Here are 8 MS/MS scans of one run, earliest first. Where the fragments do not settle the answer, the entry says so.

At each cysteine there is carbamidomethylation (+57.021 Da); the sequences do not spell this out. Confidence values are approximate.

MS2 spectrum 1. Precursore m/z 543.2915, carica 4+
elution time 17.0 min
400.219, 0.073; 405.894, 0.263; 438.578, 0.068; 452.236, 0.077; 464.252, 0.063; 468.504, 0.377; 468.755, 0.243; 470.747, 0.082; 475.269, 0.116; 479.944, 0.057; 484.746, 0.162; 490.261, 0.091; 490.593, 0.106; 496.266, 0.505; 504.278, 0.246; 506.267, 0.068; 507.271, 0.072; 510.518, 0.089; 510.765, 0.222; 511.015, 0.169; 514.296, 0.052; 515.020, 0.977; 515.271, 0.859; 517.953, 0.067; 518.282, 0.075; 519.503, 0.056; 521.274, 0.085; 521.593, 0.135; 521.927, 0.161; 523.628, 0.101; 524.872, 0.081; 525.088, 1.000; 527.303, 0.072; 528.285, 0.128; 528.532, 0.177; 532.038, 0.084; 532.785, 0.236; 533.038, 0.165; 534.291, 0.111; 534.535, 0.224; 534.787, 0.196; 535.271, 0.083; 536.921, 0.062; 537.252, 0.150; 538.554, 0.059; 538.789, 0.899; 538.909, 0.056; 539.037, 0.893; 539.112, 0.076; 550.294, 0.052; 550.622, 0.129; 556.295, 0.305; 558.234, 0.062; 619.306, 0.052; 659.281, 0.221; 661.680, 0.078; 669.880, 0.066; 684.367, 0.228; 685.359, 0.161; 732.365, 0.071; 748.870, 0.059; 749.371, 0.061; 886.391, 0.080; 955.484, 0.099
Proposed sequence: VAEVREAAERRRQDERSL
Assignment confidence: fairly high
Identified fragments:
| m/z | ion |
|---|---|
| 504.278 | y4 |
| 619.306 | y5 |
| 452.236 | y7 2+ |
| 405.894 | y9 3+ |
| 496.266 | y12 3+ |
| 468.504 | y15 4+ |
| 684.367 | b6 |
| 955.484 | b9 |
| 556.295 | b10 2+ |
| 475.269 | b12 3+ |
| 517.953 | b13 3+ |
| 538.789 | parent-H2O 4+ |
| 539.037 | parent-NH3 4+ |
| 468.755 | y15 4+ iso1 |

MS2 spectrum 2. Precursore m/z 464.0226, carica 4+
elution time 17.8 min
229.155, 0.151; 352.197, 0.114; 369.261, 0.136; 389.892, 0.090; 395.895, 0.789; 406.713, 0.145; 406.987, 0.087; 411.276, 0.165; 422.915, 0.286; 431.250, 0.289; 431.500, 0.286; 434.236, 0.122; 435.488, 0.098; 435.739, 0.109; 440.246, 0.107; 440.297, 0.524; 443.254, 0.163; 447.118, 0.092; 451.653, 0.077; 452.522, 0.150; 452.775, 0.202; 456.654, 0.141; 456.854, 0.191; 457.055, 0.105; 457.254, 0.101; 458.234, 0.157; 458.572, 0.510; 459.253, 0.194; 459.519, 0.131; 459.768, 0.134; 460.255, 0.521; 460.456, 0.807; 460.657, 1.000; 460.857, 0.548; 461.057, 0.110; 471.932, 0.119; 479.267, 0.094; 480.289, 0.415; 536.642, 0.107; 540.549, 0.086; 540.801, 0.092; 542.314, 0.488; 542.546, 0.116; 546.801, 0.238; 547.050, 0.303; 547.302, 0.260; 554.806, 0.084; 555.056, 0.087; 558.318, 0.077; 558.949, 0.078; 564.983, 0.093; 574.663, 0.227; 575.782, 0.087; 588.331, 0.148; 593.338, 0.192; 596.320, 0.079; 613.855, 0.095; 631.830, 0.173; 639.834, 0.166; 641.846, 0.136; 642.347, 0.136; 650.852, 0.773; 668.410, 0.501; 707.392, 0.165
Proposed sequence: RLVAIDSKKRRDGEPL
Assignment confidence: fairly high
Identified fragments:
| m/z | ion |
|---|---|
| 229.155 | y2 |
| 593.338 | y10 2+ |
| 395.895 | y10 3+ |
| 650.852 | y11 2+ |
| 434.236 | y11 3+ |
| 707.392 | y12 2+ |
| 471.932 | y12 3+ |
| 369.261 | b3 |
| 440.297 | b4 |
| 668.410 | b6 |
| 480.289 | b12 3+ |
| 542.314 | b14 3+ |
| 574.663 | b15 3+ |
| 641.846 | y11-H2O 2+ |
| 459.519 | parent-H2O 4+ |
| 459.768 | parent-NH3 4+ |
| 459.253 | internal DSKK |
| 642.347 | y11-H2O 2+ iso1 |

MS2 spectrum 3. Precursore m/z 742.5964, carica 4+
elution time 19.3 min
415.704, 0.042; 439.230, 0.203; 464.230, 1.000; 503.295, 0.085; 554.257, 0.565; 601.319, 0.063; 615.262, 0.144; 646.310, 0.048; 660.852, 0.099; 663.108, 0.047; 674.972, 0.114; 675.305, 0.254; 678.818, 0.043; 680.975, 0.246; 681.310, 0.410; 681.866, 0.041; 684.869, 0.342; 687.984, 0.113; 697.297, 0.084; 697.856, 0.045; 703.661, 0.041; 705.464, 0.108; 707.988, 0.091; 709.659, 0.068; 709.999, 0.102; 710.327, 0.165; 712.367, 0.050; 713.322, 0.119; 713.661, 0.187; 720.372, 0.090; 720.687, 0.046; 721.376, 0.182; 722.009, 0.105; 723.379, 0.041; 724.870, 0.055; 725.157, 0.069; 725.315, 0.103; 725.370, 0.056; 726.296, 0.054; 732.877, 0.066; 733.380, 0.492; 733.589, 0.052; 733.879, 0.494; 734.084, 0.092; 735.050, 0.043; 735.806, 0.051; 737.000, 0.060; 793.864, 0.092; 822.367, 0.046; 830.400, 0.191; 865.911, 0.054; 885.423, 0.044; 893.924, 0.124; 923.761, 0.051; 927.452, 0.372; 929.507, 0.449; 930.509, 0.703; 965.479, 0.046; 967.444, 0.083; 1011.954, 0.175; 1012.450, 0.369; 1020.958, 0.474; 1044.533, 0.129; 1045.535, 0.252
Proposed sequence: QADIDRASHEHKDHGDVEPPDDSRQL
Assignment confidence: low
Identified fragments:
| m/z | ion |
|---|---|
| 503.295 | y4 |
| 830.400 | y7 |
| 415.704 | y7 2+ |
| 927.452 | y8 |
| 464.230 | y8 2+ |
| 1020.958 | b18 2+ |
| 680.975 | b18 3+ |
| 713.322 | b19 3+ |
| 822.367 | b22 3+ |
| 1011.954 | b18-H2O 2+ |
| 1012.450 | b18-NH3 2+ |
| 681.310 | b18 3+ iso1 |
| 713.661 | b19 3+ iso1 |

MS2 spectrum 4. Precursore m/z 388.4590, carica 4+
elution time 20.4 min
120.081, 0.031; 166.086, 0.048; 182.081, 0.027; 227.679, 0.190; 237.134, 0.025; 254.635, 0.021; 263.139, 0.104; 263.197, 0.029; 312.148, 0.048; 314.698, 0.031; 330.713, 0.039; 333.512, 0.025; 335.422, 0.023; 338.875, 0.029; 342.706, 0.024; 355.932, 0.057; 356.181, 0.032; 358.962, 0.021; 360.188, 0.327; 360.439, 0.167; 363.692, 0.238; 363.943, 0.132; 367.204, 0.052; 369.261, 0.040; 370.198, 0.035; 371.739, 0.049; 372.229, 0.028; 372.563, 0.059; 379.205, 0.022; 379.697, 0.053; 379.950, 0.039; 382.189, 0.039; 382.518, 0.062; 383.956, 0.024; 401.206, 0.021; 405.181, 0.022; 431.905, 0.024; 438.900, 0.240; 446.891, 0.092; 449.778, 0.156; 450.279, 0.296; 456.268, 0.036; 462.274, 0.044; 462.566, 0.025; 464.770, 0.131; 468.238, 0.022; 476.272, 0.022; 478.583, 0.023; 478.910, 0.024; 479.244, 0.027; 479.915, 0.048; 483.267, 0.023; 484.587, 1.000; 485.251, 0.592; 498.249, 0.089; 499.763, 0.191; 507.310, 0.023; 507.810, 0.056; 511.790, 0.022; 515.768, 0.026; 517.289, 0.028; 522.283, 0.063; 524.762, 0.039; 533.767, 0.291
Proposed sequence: VHRDDADRAIRNL
Assignment confidence: fairly high
Identified fragments:
| m/z | ion |
|---|---|
| 371.739 | y6 2+ |
| 464.770 | y8 2+ |
| 522.283 | y9 2+ |
| 438.900 | y11 3+ |
| 484.587 | y12 3+ |
| 363.692 | y12 4+ |
| 237.134 | b2 |
| 254.635 | b4 2+ |
| 312.148 | b5 2+ |
| 405.181 | b7 2+ |
| 383.956 | parent-H2O 4+ |
| 363.943 | y12 4+ iso1 |

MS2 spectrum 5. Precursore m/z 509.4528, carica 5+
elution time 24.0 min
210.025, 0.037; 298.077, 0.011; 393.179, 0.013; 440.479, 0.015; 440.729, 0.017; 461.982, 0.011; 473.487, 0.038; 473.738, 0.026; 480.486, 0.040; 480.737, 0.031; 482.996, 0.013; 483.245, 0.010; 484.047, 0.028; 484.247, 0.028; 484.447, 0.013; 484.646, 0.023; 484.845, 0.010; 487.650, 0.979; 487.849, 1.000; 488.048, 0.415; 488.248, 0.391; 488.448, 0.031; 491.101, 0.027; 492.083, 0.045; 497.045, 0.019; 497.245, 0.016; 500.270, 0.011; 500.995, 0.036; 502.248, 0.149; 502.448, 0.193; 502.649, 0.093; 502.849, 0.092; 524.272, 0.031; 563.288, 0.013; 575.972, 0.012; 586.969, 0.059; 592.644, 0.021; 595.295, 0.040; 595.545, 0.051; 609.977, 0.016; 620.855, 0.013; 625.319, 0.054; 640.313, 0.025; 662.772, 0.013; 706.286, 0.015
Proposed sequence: M[+15.9949]DRAKEERERGVTIACTTKEF
Assignment confidence: low
Identified fragments:
| m/z | ion |
|---|---|
| 524.272 | y4 |
| 625.319 | y5 |
| 393.179 | y6 2+ |
| 563.288 | b14 3+ |
| 586.969 | b15 3+ |
| 640.313 | b16 3+ |

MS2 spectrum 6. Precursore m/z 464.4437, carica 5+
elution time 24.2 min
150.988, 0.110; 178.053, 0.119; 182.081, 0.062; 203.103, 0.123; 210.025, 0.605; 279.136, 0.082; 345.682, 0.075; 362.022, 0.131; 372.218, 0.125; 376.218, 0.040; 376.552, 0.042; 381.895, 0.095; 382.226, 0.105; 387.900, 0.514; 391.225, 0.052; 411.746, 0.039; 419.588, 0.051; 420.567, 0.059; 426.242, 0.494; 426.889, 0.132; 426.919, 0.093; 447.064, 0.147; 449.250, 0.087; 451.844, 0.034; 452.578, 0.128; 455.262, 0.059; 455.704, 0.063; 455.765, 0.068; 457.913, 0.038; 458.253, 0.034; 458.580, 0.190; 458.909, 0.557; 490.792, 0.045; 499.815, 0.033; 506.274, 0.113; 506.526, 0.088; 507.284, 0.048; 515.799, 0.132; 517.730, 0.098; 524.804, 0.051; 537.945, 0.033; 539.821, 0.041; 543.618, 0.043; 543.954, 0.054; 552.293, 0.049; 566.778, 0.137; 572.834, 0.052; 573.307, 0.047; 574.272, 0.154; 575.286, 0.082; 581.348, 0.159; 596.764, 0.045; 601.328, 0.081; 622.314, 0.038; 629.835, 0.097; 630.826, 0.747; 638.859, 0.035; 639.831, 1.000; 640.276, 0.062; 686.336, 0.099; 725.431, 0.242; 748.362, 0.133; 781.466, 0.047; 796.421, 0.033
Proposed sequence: KM[+15.9949]NARVKDIVLNDDGSVKHY
Assignment confidence: low
Identified fragments:
| m/z | ion |
|---|---|
| 182.081 | y1 |
| 345.682 | y6 2+ |
| 517.730 | y9 2+ |
| 574.272 | y10 2+ |
| 391.225 | b10 3+ |
| 543.618 | b14 3+ |
| 543.954 | b14 3+ iso1 |

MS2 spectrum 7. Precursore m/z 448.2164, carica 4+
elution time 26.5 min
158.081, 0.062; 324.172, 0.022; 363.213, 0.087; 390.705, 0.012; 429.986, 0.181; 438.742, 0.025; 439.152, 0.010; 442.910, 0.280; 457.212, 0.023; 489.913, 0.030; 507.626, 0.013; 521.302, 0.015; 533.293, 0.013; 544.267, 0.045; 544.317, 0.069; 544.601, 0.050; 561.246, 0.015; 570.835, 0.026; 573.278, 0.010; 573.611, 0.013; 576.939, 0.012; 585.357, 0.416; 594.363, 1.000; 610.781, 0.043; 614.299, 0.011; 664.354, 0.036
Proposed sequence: RDYQDEKADVIM[+15.9949]KY
Assignment confidence: fairly high
Identified fragments:
| m/z | ion |
|---|---|
| 457.212 | y3 |
| 614.299 | y10 2+ |
| 561.246 | b9 2+ |
| 610.781 | b10 2+ |

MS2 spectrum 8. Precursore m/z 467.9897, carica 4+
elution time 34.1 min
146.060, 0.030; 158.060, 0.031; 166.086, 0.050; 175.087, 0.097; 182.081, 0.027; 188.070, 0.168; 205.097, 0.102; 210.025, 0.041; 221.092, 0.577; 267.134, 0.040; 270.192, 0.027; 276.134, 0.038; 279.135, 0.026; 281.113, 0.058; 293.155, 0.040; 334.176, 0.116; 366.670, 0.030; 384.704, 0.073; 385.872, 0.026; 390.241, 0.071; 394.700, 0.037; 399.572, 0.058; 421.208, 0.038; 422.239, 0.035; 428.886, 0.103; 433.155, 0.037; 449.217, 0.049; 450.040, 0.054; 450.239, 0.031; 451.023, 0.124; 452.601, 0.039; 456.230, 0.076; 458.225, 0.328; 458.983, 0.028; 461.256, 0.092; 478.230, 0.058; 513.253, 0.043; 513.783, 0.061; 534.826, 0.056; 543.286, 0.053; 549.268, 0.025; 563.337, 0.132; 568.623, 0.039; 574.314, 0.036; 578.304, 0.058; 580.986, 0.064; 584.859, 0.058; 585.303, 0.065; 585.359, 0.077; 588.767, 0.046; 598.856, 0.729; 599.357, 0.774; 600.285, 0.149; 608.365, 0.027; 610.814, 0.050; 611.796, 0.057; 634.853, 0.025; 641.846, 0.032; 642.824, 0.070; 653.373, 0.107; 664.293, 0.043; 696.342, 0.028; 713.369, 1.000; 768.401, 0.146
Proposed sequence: LRKPSDVTEEEYQKF
Assignment confidence: fairly high
Identified fragments:
| m/z | ion |
|---|---|
| 166.086 | y1 |
| 422.239 | y3 |
| 585.303 | y4 |
| 293.155 | y4 2+ |
| 270.192 | b2 |
| 513.783 | b9 2+ |
| 578.304 | b10 2+ |
| 385.872 | b10 3+ |
| 642.824 | b11 2+ |
| 428.886 | b11 3+ |
| 568.623 | b14 3+ |

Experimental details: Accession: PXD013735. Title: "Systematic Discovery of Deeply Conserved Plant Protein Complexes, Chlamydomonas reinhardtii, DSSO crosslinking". Biological source: Chlamydomonas reinhardtii. Co-fractionation and crosslinking mass spectrometry to discover conserved protein complexes in Chlamydomonas reinhardtii. A native cell extract was separated by size exclusion chromatography. Each fraction was crosslinked with DSSO and digested with trypsin or chymotrypsin, and each digest was run twice. Sample details: run type: fraction series; strain: UTEX 90; material: whole-cell native extract; treatment: DSSO crosslinking (0.5 mM, 1 hour); extract: size exclusion chromatography fraction of native extract; fraction: SEC fraction 14. Proteins were cut into peptides with chymotrypsin. The instrument in this experiment was Orbitrap Fusion Lumos; ions were fragmented by CID.